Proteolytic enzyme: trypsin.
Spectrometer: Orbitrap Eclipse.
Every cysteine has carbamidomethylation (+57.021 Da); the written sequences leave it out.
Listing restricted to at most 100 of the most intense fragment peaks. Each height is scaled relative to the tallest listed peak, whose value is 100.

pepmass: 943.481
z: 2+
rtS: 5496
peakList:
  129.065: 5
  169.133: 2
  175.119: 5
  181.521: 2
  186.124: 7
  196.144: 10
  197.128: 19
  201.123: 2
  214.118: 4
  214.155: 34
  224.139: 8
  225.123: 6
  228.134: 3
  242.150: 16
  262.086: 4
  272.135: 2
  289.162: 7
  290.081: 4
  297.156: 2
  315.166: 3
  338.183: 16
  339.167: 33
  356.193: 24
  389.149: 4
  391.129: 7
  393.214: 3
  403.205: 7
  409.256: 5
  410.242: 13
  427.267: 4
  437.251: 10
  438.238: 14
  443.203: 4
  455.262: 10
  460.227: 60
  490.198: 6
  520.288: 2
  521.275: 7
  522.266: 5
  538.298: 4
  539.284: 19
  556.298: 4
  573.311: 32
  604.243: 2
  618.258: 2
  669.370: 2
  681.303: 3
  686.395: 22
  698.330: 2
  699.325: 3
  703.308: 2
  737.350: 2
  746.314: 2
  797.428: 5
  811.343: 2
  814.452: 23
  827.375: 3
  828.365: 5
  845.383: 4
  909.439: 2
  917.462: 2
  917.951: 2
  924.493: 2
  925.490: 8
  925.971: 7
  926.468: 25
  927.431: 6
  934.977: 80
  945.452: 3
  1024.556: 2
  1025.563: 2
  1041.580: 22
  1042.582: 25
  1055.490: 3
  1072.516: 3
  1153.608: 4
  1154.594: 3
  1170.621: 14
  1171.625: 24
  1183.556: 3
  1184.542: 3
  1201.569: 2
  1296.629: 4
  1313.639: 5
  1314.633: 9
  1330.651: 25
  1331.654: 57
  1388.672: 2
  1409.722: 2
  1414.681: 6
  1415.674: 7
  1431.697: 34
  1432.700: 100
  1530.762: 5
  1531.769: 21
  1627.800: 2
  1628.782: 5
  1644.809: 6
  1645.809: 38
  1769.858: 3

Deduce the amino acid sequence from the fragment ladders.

The precursor, m/z 943.481 with charge state 2+, has neutral mass 1884.947 Da.

Here is the y series, read from the C-terminus and starting from water plus a proton (19.018):
y1 175.119: +156.101 = R
y2 289.162: +114.043 = N
y3 403.205: +114.043 = N
y4 460.227: +57.022 = G
y5 573.311: +113.084 = L/I
y6 686.395: +113.084 = L/I
y7 814.452: +128.057 = Q
y9 1041.580: +227.128 = a gap that could be A + R, or L/I + N, or Q + V
y10 1170.621: +129.041 = E
y11 1330.651: +160.030 = C(+57.02)
y12 1431.697: +101.046 = T
y13 1530.762: +99.065 = V
y14 1644.809: +114.047 = N
Subtract the last y ion from the whole peptide (MH+): 241.15 = a gap that could be L/I + Q

The b series goes from the N-terminus, and its starting value is a proton (1.007):
b2 242.150: +241.143 = a gap that could be L/I + Q
b3 356.193: +114.043 = N
b4 455.262: +99.069 = V
b? 845.383: +390.121 = residues not identified by this step
b? 1072.516: +227.133 = a gap that could be A + R, or L/I + N, or Q + V

Sequence with mass gaps: [241.143 Da]NVTCE[227.133 Da]QLLGNNR. Read L as L or I.

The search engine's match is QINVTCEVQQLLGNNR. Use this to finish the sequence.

241.143 = QI (calculated 241.143)
227.133 = VQ (calculated 227.127)
Total: 1884.948 Da calculated, 1884.947 Da from the precursor.

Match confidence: almost certain
Fragment ions: 934.98 p-NH3²⁺ | 460.23 y4 | 214.16 a2 | 1431.70 y12 | 339.17 b3-NH3 | 573.31 y5 | 1042.58 y9 iso1 | 1330.65 y11 | 356.19 b3 | 814.45 y7 | 686.40 y6 | 1041.58 y9 | 539.28 b5-NH3 | 338.18 b3-H2O | 242.15 b2 | 1170.62 y10 | 438.24 b4-NH3 | 455.26 b4 | 437.25 b4-H2O | 925.49 y8-NH3 | 224.14 b2-H2O | 289.16 y2 | 186.12 int NV-CO | 1415.67 y12-NH3 iso1 | 391.13 int TCE | 403.21 y3 | 1414.68 y12-NH3 | 927.43 b8-NH3 | 1644.81 y14 | 225.12 b2-NH3 | 490.20 int VTCE | 797.43 y7-NH3 | 1530.76 y13 | 175.12 y1 | 1296.63 b11-NH3 | 427.27 a4 | 538.30 b5-H2O | 443.20 y4-NH3 | 290.08 int CE | 389.15 int CEV | 214.12 int NV | 845.38 b7 | 262.09 int TC | 315.17 int NVT | 827.38 b7-H2O | 228.13 int IN | 1072.52 b9 | 1055.49 b9-NH3 | 272.14 y2-NH3 | 1025.56 y9-NH3 iso1 | 297.16 int NVT-H2O | 1024.56 y9-NH3 | 201.12 int VT | 669.37 y6-NH3 | 1409.72 b12-NH3 | 698.33 b6-H2O | 1627.80 y14-NH3